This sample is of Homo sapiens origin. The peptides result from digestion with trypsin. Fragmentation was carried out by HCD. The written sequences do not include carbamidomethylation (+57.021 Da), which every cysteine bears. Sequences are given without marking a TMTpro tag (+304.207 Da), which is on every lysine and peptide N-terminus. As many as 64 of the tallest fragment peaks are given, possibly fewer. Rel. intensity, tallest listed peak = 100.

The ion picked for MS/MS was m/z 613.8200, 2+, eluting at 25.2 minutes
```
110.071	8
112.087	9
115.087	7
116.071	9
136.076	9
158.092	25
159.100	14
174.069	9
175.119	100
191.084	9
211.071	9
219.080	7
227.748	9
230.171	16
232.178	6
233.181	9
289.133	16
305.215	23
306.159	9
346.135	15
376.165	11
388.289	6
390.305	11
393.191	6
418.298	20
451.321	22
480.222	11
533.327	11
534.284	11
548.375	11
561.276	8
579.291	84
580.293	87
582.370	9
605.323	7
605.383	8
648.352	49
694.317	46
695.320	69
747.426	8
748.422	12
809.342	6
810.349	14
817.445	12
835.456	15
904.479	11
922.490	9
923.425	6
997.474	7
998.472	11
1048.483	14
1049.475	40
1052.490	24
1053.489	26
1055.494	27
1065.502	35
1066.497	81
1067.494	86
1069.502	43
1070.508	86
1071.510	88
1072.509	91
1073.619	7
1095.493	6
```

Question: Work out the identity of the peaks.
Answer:
175.119 y1
306.159 y2
393.191 y3
480.222 y4
579.291 y5
694.317 y6
809.342 y7
418.298 b1
533.327 b2
648.352 b3
747.426 b4
158.092 y1-NH3
289.133 y2-NH3
376.165 y3-NH3
561.276 y5-H2O
390.305 a1
112.087 immonium R-NH3
305.215 whole tag

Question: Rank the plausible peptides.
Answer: IDDVSSMR, probability 0.99

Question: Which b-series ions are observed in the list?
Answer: b1, b2, b3 and b4.